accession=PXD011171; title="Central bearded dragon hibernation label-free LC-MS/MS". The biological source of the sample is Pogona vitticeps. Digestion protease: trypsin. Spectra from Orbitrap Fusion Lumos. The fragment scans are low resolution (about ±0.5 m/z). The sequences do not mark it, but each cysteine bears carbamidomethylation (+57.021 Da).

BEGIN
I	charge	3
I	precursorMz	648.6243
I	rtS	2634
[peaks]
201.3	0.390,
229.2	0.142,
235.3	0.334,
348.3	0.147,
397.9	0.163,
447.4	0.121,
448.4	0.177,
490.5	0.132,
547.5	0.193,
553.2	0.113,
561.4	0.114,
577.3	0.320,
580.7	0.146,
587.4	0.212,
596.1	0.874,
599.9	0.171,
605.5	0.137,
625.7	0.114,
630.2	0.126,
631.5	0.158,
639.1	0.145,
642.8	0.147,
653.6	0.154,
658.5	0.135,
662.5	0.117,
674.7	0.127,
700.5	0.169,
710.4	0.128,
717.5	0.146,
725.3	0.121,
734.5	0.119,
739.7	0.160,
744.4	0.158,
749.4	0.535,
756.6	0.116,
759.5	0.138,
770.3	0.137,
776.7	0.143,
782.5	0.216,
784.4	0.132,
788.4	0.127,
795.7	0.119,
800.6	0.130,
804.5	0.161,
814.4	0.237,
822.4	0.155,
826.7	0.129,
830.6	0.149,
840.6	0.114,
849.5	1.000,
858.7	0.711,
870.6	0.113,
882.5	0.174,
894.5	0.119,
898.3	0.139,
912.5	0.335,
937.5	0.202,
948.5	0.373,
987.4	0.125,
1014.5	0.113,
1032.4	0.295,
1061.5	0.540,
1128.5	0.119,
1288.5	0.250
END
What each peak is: y15-H2O^2 (849.5); y15^2 (858.7); y6 (749.4); a2 (201.3); y7 (912.5); y4 (577.3); b10 (1032.4); y10 (1288.5); y3 (448.4); y12^2 (744.4); precursor-H2O^3 (642.8); b2 (229.2); y9 (1128.5); b10-H2O (1014.5)
Peptide: DLGGNAKCSEYTAEICR (confidence 99%)
Mass error: -0.1 ppm; Bonds covered: 8 of 16; Organism: Pogona vitticeps